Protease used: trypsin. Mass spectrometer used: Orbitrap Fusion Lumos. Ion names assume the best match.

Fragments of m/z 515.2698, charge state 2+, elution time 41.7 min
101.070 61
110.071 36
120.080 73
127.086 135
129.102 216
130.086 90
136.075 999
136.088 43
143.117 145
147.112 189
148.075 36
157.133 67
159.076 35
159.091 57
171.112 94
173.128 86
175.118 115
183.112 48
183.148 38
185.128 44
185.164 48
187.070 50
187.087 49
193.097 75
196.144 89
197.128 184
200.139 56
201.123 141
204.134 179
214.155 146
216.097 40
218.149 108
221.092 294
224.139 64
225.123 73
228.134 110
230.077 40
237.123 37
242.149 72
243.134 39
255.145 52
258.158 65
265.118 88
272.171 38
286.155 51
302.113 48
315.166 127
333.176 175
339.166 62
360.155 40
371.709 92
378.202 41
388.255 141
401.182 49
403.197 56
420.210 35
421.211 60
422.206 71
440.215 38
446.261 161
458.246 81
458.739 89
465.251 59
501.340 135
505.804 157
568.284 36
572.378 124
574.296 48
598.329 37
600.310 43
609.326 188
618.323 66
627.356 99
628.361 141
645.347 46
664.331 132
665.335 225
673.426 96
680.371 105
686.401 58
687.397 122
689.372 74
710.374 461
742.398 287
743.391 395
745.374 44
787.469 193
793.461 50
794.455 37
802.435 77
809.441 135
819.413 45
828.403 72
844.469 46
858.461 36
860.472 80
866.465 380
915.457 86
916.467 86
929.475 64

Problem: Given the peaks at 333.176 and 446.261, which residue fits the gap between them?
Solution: With a residue mass of 113.084, leucine or isoleucine (L/I) matches the gap of 113.085.

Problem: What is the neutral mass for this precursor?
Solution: Take the m/z, subtract 1.00728, multiply what remains by 2, and you get 1028.525 Da.

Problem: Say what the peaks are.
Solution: 147.112 -> y1 +K | 204.134 -> y2 +G | 333.176 -> y3 +E | 446.261 -> y4 +L | 609.326 -> y5 +Y | 710.374 -> y6 +T | 809.441 -> y7 +V | 866.465 -> y8 +G | 221.092 -> b2 +YG | 421.211 -> b4 +VT | 129.102 -> y1-H2O | 130.086 -> y1-NH3 | 315.166 -> y3-H2O | 403.197 -> b4-H2O | 193.097 -> a2 | 378.202 -> internal TYL | 136.075 -> imm(Y)

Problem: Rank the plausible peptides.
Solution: YGVTYLEGK (prob. 99%)

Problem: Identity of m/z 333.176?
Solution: Identity of m/z 333.176: y3 - the last 3 residues (EGK), charge 1+.

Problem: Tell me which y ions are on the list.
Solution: y1, y2, y3, y4, y5, y6, y7 and y8.

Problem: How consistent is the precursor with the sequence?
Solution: Computed m/z 515.2662, giving +7.0 ppm error.